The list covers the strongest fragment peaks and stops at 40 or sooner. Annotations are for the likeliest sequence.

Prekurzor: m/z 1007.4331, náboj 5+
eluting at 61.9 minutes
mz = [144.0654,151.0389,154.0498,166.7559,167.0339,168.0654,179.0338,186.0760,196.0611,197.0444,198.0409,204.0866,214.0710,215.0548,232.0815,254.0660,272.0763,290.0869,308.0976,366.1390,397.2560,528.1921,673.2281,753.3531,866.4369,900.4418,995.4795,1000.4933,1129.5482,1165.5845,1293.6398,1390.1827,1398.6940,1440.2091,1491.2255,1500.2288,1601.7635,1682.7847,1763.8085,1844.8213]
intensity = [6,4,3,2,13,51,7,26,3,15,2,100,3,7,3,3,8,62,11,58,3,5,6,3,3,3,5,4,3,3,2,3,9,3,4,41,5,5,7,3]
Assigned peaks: 144.0654 HexNAc fragment oxonium, 168.0654 HexNAc-2H2O oxonium, 186.0760 HexNAc-H2O oxonium, 204.0866 HexNAc oxonium, 290.0869 NeuGc-H2O oxonium, 308.0976 NeuGc oxonium, 366.1390 HexHexNAc oxonium, 397.2560 y_3, 528.1921 Hex2HexNAc oxonium, 753.3531 b_7, 866.4369 b_8, 900.4418 y_8, 995.4795 b_9, 1000.4933 Y1 3+, 1129.5482 y_10, 1165.5845 b_11, 1293.6398 b_12, 1398.6940 Y0 2+, 1500.2288 Y1 2+, 1601.7635 Y2 2+, 1682.7847 Y3 2+
Rank 1: GDTHTQILEGLQFN[Glycan:HexNAc4Hex5NeuGc2]LTQTSEADIHK (prob. 90%)
Mods: an N-glycan of composition HexNAc4Hex5NeuGc2 on N14
Calculated mass: 5032.1349 Da
Matched intensity: 80%
Bond coverage: 8 of 24
Observed mass: 5032.129 Da
Order not shown by the fragments: G1-I7, G10-L11, F13-L15, T16-Q17, T18-D22, I23-K25

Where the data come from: Source organism: Mus musculus. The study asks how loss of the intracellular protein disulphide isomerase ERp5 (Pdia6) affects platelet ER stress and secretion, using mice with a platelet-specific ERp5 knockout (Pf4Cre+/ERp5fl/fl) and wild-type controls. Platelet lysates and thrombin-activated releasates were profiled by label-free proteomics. The sample: genotype: wild type; material: platelet releasate; treatment: thrombin 0.5 U/ml; time: 5 min; sex: male. Peptides were generated by digestion with trypsin. Acquisition: HCD on Q Exactive HF.